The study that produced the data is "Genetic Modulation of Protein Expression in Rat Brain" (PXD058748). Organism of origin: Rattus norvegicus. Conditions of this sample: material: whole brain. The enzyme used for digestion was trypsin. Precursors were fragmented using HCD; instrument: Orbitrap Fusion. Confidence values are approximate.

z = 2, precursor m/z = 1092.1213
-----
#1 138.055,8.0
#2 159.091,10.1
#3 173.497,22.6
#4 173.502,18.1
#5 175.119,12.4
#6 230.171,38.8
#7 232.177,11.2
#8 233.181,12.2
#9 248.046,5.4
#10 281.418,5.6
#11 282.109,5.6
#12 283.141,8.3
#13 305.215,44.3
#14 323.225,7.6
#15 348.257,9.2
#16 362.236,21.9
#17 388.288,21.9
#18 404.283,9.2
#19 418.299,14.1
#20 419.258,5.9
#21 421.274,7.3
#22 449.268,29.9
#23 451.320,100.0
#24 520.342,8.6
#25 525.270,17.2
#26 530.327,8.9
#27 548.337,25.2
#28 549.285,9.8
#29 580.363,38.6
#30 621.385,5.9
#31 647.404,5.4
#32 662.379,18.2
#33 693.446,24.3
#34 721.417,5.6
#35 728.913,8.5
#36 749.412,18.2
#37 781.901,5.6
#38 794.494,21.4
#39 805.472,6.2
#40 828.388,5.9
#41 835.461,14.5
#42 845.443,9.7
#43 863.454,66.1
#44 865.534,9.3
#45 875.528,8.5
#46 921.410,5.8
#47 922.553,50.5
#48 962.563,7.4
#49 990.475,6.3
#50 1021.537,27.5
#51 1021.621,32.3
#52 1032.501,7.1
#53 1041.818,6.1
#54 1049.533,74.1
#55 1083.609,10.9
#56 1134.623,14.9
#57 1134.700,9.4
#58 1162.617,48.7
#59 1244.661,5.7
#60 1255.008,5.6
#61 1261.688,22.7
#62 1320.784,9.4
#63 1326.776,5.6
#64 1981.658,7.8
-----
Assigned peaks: y1 = 451.32; b7 = 1049.53; b6 = 863.45; y6 = 922.55; b8 = 1162.62; intact tag = 305.22; y2 = 580.36; y7 = 1021.62; b2 = 449.27; a7 = 1021.54; b3 = 548.34; y3 = 693.45; b9 = 1261.69; b1 = 362.24; y4 = 794.49; b4 = 662.38; b5 = 749.41; a8 = 1134.62; a6 = 835.46; p-NH3^2 = 1083.61; imm W = 159.09; b6-H2O = 845.44; y9 = 1320.78; y8 = 1134.70; y5 = 865.53; b3-H2O = 530.33; a3 = 520.34; a2 = 421.27; b7-NH3 = 1032.50; b9-NH3 = 1244.66; a5 = 721.42
Proposed peptide: [TMTpro]-GSVNSNWIVGATLEK[TMTpro]
Estimated probability: 99%
Mods: a TMTpro tag on the N-terminus and a TMTpro tag on K15
Formula: C85[13C]14H161N21[15N]4O29
Theoretical neutral mass: 2182.2243 Da
Explained intensity: 70%
Cleavages seen: 14 of 14
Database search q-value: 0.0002
Protein: Mitochondrial import receptor subunit TOM40 homolog (Tomm40, Q75Q40)
Protein positions: 316-330
Measured neutral mass: 2182.228 Da